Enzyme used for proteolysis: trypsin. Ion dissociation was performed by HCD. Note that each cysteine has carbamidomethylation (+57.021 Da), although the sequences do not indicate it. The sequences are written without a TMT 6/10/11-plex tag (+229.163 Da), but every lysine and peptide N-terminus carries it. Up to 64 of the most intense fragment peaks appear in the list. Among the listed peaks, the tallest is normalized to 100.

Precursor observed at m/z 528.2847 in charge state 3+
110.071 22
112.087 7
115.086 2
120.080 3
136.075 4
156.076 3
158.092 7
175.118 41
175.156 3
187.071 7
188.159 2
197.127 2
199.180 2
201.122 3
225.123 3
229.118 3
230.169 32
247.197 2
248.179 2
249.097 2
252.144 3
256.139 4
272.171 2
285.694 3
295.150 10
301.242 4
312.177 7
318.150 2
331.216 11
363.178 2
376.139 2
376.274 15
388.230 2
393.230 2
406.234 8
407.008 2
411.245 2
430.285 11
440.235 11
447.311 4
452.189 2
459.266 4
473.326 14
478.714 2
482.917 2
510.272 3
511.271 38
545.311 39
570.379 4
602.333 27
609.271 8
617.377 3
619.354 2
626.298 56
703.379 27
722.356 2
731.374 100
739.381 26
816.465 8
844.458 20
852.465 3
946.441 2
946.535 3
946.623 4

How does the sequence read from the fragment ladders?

The precursor sits at m/z 528.2847 with charge 3+, so the neutral mass is 1581.832 Da.

y fragments, read from the C-terminus, starting with one water and one proton (19.018):
y1 175.118: +156.100 = R
y2 312.177: +137.059 = H
y3 440.235: +128.058 = Q
y4 511.271: +71.036 = A
y5 626.298: +115.027 = D
y6 739.381: +113.083 = L/I
y7 852.465: +113.084 = L/I
What is left from the last y ion to MH+: 730.37 = an unread stretch

The b ladder begins at 1.007 (a proton) and is read from the N-terminus:
b1 331.216: +330.209 = T with the terminal +229.16
b2 430.285: +99.069 = V
b3 545.311: +115.026 = D
b4 602.333: +57.022 = G
b5 731.374: +129.041 = E
b6 844.458: +113.084 = L/I

TVDGELLDAQHR, calculated mass 1581.831 Da, is the peptide that was matched. The ladders do not distinguish L from I.

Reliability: almost certain, 99%
Peak annotations:
175.118	y1
312.177	y2
440.235	y3
511.271	y4
256.139	y4++
626.298	y5
739.381	y6
852.465	y7
331.216	b1
430.285	b2
545.311	b3
602.333	b4
731.374	b5
844.458	b6
158.092	y1-NH3
295.150	y2-NH3
609.271	y5-NH3
722.356	y6-NH3
703.379	a5
816.465	a6
187.071	int(GE)
201.122	int(LD-CO)
229.118	int(LD)
452.189	int(DAQH)
110.071	imm H
112.087	imm R-NH3
230.169	intact tag